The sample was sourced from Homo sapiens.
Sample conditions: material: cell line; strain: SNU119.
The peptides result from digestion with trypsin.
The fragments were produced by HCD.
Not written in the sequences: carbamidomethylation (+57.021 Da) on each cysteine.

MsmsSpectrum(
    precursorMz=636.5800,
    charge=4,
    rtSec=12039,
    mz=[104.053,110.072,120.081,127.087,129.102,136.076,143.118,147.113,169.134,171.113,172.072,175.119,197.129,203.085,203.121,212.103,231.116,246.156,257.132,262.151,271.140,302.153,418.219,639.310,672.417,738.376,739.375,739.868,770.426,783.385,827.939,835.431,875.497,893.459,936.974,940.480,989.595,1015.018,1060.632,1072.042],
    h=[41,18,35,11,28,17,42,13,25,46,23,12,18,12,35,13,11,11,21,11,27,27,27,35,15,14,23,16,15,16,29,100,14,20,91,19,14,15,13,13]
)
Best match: VAMVNGVSMDNVEHAFAVQQLRK [very strong]
Mods: none
Elemental formula: C109H179N33O33S2
Precursor mass error: +4.9 ppm
Intensity explained: 59%
Bond coverage: 12 of 22
From protein: Tight junction protein 1 (TJP1, Q07157)
Peak assignments:
104.053  immonium M
110.072  immonium H
120.081  immonium F
129.102  y1-H2O
143.118  a2
147.113  y1
171.113  b2
172.072  int. NG
203.085  int. AM
203.121  int. MV-CO
231.116  int. MV
271.140  int. VNG
302.153  b3
672.417  y5
770.426  y13²⁺
827.939  y14²⁺
893.459  y15²⁺
936.974  y16²⁺
989.595  y8
1015.018  y18²⁺
1060.632  y9
1072.042  y19²⁺